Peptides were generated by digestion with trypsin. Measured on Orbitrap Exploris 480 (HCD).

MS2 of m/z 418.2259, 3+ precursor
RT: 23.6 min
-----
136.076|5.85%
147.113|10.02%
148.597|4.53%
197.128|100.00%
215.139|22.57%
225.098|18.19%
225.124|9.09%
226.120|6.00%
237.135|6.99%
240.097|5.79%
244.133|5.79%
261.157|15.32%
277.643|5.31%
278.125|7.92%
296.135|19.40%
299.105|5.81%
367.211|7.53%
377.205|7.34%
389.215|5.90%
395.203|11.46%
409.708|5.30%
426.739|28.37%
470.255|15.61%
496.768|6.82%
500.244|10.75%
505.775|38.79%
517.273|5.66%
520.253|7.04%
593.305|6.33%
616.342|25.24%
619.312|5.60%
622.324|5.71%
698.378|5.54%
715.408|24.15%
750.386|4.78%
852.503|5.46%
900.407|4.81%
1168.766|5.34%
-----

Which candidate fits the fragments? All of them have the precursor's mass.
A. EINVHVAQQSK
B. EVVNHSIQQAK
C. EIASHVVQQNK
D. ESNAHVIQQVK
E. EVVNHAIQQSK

(C)

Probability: 99%
Fragment assignments: y1 = 147.113, a2 = 215.139, int SH = 225.098, b2-H2O = 225.124, int HV = 237.135, y2-NH3 = 244.133, y2 = 261.157, int ASH-H2O = 278.125, int ASH = 296.135, y3 = 389.215, int ASHV = 395.203, y7++ = 426.739, y8++ = 470.255, b9++ = 496.768, y4-NH3 = 500.244, y9++ = 505.775, y4 = 517.273, b5-H2O = 520.253, y5 = 616.342, y6-NH3 = 698.378, y6 = 715.408